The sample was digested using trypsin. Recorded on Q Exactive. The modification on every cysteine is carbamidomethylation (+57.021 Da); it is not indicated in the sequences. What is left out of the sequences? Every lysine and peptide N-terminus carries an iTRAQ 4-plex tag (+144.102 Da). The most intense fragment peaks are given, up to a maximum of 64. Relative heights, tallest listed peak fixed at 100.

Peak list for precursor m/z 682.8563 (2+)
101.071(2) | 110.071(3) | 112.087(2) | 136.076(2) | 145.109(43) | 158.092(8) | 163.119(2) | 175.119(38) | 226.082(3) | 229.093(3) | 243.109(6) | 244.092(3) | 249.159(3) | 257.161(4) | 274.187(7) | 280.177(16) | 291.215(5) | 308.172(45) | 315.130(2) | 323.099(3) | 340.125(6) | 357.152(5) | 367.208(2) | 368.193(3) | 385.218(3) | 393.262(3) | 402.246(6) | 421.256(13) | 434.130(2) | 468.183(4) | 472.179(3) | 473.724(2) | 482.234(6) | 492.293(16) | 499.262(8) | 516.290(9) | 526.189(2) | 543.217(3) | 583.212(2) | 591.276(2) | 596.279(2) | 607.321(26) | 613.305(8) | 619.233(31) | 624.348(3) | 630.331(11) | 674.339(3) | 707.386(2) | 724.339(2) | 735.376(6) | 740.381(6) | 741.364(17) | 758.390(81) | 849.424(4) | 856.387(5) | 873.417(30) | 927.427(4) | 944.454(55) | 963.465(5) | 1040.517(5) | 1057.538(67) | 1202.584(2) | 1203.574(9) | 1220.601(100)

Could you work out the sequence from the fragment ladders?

Charge 2+ and m/z 682.8563 put the neutral mass of the precursor at 1363.698 Da.

From a start of water plus a proton (19.018), the y ions read from the C-terminal end:
y1 175.119: +156.101 = R
y2 274.187: +99.068 = V
y3 402.246: +128.059 = Q
y4 516.290: +114.044 = N
y5 630.331: +114.041 = N
y6 758.390: +128.059 = Q
y7 873.417: +115.027 = D
y8 944.454: +71.037 = A
y9 1057.538: +113.084 = L/I
Last y -> MH+ (whole peptide): 307.17 = Y with the terminal +144.10

From a start of one proton (1.007), the b ions read from the N-terminal end:
b1 308.172: +307.165 = Y with the terminal +144.10
b2 421.256: +113.084 = L/I
b3 492.293: +71.037 = A
b4 607.321: +115.028 = D
b5 735.376: +128.055 = Q
b6 849.424: +114.048 = N
b7 963.465: +114.041 = N
Whole peptide (MH+, less water) minus the last b ion: 383.23 = a gap, left open

Matched peptide: YLADQNNQVR. Calculated mass: 1363.697 Da. Telling L from I takes more than these masses.

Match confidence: very strong, 99%
Fragment annotation: imm Q 101.071 | imm R-NH3 112.087 | imm Y 136.076 | whole tag 145.109 | y1-NH3 158.092 | y1 175.119 | int(NN) 229.093 | int(QN) 243.109 | int(DQ) 244.092 | y2-NH3 257.161 | y2 274.187 | a1 280.177 | b1 308.172 | int(ADQ) 315.130 | int(QNN) 357.152 | y3-NH3 385.218 | a2 393.262 | y3 402.246 | b2 421.256 | int(DQNN) 472.179 | b3 492.293 | y4-NH3 499.262 | y4 516.290 | b4 607.321 | y5-NH3 613.305 | y5 630.331 | prec-NH3(2+) 674.339 | a5 707.386 | b5 735.376 | y6-NH3 741.364 | y6 758.390 | b6 849.424 | y7-NH3 856.387 | y7 873.417 | y8-NH3 927.427 | y8 944.454 | b7 963.465 | y9-NH3 1040.517 | y9 1057.538